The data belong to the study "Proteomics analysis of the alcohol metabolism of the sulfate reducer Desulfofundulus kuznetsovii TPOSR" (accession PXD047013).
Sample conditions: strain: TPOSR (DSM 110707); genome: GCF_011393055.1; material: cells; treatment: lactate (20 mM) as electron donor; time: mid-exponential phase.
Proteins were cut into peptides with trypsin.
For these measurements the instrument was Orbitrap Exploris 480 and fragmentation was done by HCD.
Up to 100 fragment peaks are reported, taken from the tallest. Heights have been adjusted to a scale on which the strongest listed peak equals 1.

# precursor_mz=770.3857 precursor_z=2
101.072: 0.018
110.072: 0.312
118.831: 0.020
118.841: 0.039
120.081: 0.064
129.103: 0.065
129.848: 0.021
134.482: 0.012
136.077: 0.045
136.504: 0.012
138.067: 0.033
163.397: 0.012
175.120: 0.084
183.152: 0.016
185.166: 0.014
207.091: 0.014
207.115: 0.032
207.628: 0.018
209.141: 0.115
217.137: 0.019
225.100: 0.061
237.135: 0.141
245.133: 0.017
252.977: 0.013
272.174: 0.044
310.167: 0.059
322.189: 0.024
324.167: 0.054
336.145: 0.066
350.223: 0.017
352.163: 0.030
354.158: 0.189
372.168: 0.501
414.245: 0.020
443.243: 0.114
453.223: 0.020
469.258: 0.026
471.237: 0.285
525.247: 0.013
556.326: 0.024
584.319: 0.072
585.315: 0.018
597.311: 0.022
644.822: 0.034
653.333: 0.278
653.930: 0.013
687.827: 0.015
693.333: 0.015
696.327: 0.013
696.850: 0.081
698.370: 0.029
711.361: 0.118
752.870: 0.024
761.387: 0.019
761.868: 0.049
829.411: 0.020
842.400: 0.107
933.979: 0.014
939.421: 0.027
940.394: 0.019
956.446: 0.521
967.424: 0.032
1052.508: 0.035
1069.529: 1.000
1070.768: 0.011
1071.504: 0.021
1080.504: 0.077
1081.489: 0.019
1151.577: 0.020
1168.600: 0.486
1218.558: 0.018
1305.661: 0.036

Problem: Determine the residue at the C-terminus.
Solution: Arginine, R.

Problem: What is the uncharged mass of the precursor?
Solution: In daltons, 1538.757, from (m/z − 1.00728) × 2.

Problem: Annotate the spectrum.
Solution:
175.120  y1 +R
322.189  y2 +F
469.258  y3 +F
597.311  y4 +Q
711.361  y5 +N
842.400  y6 +M
956.446  y7 +N
1069.529  y8 +I
1168.600  y9 +V
1305.661  y10 +H
653.333  y10++
696.850  y11++ +S
372.168  b3 +FSH
471.237  b4 +V
584.319  b5 +I
698.370  b6 +N
829.411  b7 +M
1071.504  b9 +NQ
939.421  y7-NH3
1052.508  y8-NH3
1151.577  y9-NH3
644.822  y10-NH3++
354.158  b3-H2O
453.223  b4-H2O
207.115  a2
443.243  a4
556.326  a5
761.387  parent-H2O++
761.868  parent-NH3++
209.141  int HV-CO
225.100  int SH
237.135  int HV
324.167  int SHV
350.223  int HVI
101.072  immonium Q
110.072  immonium H
120.081  immonium F

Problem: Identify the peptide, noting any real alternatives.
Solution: FSHVINMNQFFR
Probability: 0.99
Could also be: none

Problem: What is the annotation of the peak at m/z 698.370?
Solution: The peak at m/z 698.370 is b6: the first 6 residues (FSHVIN), charge 1+.